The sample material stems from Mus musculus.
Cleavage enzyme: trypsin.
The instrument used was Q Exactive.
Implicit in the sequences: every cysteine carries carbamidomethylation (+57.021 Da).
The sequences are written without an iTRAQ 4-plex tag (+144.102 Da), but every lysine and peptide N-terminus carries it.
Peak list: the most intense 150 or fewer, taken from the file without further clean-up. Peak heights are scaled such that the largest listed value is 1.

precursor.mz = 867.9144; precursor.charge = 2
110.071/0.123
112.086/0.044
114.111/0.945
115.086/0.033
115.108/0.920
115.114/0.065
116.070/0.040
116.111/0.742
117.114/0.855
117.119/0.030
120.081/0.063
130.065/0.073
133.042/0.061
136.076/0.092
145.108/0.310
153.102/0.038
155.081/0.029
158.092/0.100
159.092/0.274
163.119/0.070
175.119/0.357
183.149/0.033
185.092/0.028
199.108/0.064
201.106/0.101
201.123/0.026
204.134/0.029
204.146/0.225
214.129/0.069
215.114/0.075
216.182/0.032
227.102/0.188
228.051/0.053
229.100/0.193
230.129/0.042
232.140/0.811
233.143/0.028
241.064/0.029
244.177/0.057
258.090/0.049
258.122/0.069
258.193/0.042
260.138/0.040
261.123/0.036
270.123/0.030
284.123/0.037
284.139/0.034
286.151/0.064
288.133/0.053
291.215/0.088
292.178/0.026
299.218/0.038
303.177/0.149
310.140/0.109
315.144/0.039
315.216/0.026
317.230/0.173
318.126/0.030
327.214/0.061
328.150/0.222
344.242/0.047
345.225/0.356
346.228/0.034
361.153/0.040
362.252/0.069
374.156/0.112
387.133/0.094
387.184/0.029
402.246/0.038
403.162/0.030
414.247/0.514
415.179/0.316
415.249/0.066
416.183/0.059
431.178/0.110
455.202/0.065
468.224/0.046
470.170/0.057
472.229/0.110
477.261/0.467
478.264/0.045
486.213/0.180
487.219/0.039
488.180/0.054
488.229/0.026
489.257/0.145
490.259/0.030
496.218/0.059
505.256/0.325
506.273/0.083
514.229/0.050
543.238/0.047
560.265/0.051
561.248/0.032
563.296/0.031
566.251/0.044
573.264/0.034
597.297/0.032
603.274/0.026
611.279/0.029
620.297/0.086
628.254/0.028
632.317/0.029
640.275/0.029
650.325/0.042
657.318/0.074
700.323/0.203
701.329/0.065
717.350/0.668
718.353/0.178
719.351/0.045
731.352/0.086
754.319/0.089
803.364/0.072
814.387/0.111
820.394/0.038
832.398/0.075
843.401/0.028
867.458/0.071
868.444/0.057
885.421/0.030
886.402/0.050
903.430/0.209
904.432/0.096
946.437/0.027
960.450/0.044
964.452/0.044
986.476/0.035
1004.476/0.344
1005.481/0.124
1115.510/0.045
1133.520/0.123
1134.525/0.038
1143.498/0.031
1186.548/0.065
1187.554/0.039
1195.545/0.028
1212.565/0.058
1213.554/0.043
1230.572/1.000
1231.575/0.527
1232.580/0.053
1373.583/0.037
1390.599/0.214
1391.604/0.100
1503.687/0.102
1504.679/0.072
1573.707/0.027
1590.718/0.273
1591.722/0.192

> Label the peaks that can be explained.
y1 175.12
y3 303.18
y4 489.26
y5 620.30
y6 717.35
y7 903.43
y8 1004.48
y9 1133.52
y10 1230.57
y11 1390.60
b1 232.14
b2 345.23
b3 505.26
b5 731.35
b6 832.40
b11 1503.69
y1-NH3 158.09
y2-H2O 214.13
y2-NH3 215.11
y3-NH3 286.15
y4-NH3 472.23
y5-NH3 603.27
y6-NH3 700.32
y7-NH3 886.40
y10-H2O 1212.57
y11-NH3 1373.58
b2-H2O 327.21
b6-H2O 814.39
a1 204.15
a2 317.23
a3 477.26
PE-CO internal 199.11
PM-CO internal 201.11
PE internal 227.10
PM internal 229.10
WA-CO internal 230.13
CP internal 258.09
WA internal 258.12
TW-CO internal 260.14
TW-H2O internal 270.12
WP internal 284.14
TW internal 288.13
PET-H2O internal 310.14
WAG internal 315.14
MW internal 318.13
PET internal 328.15
CPE internal 387.13
WPM internal 415.18
PMWA internal 486.21
CPET internal 488.18
PETW internal 514.23
PMWAG internal 543.24
PETWP internal 611.28
immonium R-NH3 112.09
immonium C(cam) 133.04
immonium W 159.09
tag ion 145.11
tag reporter 114.11
tag reporter 115.11
tag reporter 115.11
tag reporter 116.11
tag reporter 117.11
tag reporter 117.12
b1 isotope 233.14
b2 isotope 346.23
WPM internal isotope 416.18
a3 isotope 478.26
PMWA internal isotope 487.22
y4 isotope 490.26
y6-NH3 isotope 701.33
y6 isotope 718.35
y6 2nd isotope 719.35
y7 isotope 904.43
y8 isotope 1005.48
y9 isotope 1134.53
y10 isotope 1231.58
y10 2nd isotope 1232.58
y11 isotope 1391.60
b11 isotope 1504.68

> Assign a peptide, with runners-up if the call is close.
#1 SLCPETWPMWAGR (prob. 99%)

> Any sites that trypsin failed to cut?
No missed cleavages.

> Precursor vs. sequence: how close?
+0.2 ppm, based on a calculated m/z of 867.9143.

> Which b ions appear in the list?
b1, b2, b3, b5, b6 and b11.

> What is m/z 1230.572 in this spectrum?
At m/z 1230.572: y10, corresponding to the last 10 residues (PETWPMWAGR), charge 1+.